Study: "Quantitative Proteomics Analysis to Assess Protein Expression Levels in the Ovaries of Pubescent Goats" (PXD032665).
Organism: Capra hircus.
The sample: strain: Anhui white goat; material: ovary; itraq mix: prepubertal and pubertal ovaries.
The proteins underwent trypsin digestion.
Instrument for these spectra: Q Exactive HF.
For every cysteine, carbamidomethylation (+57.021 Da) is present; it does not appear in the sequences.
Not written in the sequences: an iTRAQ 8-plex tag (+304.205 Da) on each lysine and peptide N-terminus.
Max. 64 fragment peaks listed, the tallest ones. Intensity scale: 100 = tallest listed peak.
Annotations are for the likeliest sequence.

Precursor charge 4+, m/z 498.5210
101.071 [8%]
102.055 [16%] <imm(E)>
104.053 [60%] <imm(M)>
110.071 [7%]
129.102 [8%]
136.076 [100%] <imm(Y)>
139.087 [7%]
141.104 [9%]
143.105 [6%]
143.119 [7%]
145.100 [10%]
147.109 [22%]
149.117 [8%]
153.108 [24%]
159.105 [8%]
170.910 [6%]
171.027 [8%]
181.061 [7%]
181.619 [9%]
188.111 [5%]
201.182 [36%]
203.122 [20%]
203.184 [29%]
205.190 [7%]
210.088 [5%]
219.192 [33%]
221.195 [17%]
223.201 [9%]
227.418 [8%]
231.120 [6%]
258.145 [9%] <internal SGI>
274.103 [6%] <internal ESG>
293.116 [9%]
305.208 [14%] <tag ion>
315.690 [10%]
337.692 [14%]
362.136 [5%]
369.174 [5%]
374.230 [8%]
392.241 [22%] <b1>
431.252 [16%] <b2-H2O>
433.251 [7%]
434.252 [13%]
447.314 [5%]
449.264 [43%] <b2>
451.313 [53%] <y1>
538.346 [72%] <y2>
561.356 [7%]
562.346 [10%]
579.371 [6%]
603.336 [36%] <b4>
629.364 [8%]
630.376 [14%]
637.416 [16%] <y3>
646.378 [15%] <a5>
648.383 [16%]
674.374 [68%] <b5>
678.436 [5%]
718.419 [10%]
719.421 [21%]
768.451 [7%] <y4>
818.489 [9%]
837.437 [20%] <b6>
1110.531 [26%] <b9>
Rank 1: SGPGAYESGIMVSK, probability 0.99
Calculated monoisotopic mass: 1990.0655 Da
Order taken from the database: P3-G4, E7-G9